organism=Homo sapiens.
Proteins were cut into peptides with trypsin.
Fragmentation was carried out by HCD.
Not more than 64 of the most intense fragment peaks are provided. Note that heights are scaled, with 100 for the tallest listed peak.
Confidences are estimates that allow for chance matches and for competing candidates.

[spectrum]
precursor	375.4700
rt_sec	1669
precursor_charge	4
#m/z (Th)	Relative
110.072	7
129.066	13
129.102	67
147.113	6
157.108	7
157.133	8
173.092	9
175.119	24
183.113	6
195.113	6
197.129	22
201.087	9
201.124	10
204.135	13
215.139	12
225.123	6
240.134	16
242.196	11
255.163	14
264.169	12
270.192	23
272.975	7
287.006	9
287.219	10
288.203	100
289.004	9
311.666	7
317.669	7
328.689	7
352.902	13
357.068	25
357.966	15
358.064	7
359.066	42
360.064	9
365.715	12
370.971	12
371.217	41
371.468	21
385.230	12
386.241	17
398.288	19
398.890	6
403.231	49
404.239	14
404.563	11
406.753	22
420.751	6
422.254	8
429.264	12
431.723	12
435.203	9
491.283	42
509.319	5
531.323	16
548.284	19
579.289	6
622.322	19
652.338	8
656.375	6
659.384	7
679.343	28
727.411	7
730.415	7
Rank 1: RLKEELAQKDIR 0.90
PTMs: none
Molecular formula: C64H115N21O20
Error: -7.9 ppm
Share of listed intensity explained: 42%
Protein match: Coronin-2B (CORO2B, Q9UQ03)
Taxon: Homo sapiens
Measured neutral mass: 1497.851 Da
Order not fixed by the main ion series: R1-L2
Fragment matches:
mz,ion
175.119,y1
288.203,y2
403.231,y3
531.323,y4
659.384,y5
730.415,y6
365.715,y6++
422.254,y7++
270.192,b2
398.288,b3
264.169,b4++
656.375,b5
328.689,b5++
385.230,b6++
420.751,b7++
404.563,b10+++
157.108,y1-H2O
509.319,b4-H2O
255.163,b4-H2O++
242.196,a2
370.971,precursor-H2O++++
371.217,precursor-NH3++++
371.468,precursor-NH3++++ iso1